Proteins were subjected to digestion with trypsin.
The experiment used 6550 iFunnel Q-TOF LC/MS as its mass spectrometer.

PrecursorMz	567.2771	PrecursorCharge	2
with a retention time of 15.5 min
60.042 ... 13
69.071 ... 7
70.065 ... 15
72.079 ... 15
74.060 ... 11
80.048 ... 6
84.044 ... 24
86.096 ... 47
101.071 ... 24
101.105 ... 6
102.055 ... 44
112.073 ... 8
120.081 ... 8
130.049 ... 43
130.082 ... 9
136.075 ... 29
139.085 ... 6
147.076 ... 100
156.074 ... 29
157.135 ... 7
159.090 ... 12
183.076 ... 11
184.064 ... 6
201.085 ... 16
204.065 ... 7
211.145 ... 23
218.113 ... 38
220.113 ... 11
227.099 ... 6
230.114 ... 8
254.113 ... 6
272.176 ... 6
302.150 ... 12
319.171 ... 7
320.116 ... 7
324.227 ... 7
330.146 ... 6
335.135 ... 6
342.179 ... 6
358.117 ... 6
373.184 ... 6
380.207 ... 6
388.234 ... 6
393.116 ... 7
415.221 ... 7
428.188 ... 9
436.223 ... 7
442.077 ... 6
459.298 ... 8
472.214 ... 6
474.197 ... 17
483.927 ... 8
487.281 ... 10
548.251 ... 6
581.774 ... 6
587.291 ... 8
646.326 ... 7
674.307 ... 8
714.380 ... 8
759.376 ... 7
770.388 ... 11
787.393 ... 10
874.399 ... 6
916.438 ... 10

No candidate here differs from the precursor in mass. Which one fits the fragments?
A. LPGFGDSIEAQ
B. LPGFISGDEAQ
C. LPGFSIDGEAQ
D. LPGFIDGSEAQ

Which one? A, LPGFGDSIEAQ.

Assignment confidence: 99%
Peaks accounted for:
70.065  imm(P)
84.044  imm(E-H2O)
86.096  imm(L/I)
101.071  imm(Q)
102.055  imm(E)
120.081  imm(F)
130.049  y1-NH3
147.076  y1
201.085  y2-NH3
211.145  b2
218.113  y2
302.150  internal PGF
474.197  internal PGFGD
587.291  b6
674.307  b7
787.393  b8
916.438  b9